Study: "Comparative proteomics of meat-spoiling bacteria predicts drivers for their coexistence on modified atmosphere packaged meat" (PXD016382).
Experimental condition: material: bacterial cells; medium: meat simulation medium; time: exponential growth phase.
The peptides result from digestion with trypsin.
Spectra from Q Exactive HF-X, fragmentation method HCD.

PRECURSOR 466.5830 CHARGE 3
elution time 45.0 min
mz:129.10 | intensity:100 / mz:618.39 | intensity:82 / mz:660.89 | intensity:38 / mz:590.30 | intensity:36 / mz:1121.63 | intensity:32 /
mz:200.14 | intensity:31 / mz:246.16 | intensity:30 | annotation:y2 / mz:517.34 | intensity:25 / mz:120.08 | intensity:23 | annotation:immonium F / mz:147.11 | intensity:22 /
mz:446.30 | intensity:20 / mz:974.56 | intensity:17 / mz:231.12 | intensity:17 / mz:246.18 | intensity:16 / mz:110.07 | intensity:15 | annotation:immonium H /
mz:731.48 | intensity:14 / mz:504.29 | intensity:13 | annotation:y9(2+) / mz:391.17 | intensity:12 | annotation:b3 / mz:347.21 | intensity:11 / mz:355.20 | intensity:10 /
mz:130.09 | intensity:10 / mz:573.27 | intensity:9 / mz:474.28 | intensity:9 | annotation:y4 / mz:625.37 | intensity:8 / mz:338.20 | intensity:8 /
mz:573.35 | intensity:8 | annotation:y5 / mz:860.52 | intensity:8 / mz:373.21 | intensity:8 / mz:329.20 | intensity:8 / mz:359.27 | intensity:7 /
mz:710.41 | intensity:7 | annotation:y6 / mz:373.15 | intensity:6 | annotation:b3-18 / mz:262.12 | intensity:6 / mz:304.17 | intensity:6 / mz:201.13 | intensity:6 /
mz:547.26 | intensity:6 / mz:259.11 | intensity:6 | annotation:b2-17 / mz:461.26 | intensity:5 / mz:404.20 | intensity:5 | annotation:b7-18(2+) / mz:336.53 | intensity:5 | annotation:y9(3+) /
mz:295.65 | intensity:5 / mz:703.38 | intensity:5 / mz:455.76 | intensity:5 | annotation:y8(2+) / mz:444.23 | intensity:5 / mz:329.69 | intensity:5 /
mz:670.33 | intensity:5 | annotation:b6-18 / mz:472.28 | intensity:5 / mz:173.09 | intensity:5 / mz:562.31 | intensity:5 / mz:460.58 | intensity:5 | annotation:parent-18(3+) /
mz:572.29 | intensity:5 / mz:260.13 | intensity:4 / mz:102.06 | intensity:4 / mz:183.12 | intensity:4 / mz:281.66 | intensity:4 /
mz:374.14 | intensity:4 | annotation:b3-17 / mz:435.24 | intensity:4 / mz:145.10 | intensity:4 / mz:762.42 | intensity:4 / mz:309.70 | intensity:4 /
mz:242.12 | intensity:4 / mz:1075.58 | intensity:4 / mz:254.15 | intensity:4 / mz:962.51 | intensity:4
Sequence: QFDPSLHVIDAR
Match confidence: strong
Alternative assignments: nothing close
Modifications: none | Molecular formula: C62H96N18O19 | Calculated mass: 1396.7099 Da | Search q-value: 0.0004 | Protein: NADP-dependent oxidoreductase (KII88_08345, A0AB35G199) | Protein positions: 183-194 | Protein's organism: Leuconostoc gelidum | Stretches of unproven order: Q1-D3, S5-L6, I9-D10, A11-R12